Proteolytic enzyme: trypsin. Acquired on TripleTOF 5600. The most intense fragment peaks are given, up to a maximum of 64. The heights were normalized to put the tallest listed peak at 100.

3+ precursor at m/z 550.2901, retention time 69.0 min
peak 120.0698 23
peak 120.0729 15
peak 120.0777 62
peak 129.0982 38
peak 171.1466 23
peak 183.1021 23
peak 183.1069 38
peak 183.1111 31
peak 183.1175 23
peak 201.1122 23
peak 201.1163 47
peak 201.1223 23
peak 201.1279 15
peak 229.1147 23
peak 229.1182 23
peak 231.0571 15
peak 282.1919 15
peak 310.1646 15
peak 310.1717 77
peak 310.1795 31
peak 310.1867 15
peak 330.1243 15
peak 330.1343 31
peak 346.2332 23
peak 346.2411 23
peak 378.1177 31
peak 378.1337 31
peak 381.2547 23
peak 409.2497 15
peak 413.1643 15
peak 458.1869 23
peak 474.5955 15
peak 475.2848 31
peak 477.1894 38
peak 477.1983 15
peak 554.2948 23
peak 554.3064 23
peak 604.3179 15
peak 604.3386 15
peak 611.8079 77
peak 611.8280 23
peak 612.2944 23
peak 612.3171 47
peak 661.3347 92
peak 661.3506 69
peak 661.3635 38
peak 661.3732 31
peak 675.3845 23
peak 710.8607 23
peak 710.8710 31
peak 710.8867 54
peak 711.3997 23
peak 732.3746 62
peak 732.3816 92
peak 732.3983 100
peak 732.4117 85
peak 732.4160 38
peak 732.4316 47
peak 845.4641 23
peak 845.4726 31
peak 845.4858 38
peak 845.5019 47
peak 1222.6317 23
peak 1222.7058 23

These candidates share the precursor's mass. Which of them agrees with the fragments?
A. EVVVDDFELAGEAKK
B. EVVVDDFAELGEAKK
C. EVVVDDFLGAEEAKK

EVVVDDFLGAEEAKK, option C.

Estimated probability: 98%
What each peak is:
661.33 y12²⁺
732.38 y7
611.81 y11²⁺
310.18 b3-H2O
475.28 y4
710.87 y13²⁺
845.47 y8
201.12 a2
229.12 b2
346.24 y3
554.29 y10²⁺
409.25 b4-H2O
477.20 internal VDDF
604.34 y5